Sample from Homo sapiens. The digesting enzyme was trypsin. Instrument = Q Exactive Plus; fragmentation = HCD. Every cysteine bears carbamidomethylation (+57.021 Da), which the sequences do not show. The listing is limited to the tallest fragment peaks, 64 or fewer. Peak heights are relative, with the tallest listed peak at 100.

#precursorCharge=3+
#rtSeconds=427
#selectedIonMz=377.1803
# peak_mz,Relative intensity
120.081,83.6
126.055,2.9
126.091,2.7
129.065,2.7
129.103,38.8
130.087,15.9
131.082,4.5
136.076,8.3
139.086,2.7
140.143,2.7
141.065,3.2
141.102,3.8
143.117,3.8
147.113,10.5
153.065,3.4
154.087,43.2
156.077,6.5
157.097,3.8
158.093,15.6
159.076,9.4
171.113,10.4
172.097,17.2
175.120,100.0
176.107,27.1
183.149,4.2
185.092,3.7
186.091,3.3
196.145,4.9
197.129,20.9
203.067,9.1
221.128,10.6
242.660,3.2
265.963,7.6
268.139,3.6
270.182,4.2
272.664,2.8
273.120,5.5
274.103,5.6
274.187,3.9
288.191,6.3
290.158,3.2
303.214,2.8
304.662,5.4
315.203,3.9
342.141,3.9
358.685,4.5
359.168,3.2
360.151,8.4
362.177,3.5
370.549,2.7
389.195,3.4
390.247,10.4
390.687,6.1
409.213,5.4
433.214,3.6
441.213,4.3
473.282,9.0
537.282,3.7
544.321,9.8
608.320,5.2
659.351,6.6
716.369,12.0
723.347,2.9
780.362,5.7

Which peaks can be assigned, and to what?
{"imm F": 120.08, "y1-NH3": 158.09, "y1": 175.12, "a2": 221.13, "y5-CH4SO^2": 272.66, "internal-TGD": 274.10, "y2": 303.21, "y5^2": 304.66, "y7-CH4SO^2": 358.69, "y6^2": 362.18, "y3": 390.25, "y7^2": 390.69, "y8-CH4SO^2": 409.21, "y8^2": 441.21, "y4-CH4SO": 473.28, "y4": 537.28, "y5-CH4SO": 544.32, "y5": 608.32, "y6-CH4SO": 659.35, "y7-CH4SO": 716.37, "y6": 723.35, "y7": 780.36}

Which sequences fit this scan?
FTTGDAM[Oxidation]SKR (confidence 90%)

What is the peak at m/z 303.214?
Assignment for m/z 303.214: y2, i.e. the last 2 residues (KR), charge 1+.

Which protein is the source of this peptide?
Coactosin-like protein (COTL1, Q14019), residues 64 to 73.

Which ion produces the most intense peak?
Peak at m/z 175.120, assigned y1: the last residue (R), charge 1+.

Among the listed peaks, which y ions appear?
y1, y2, y3, y4, y5, y6, y7 and y8.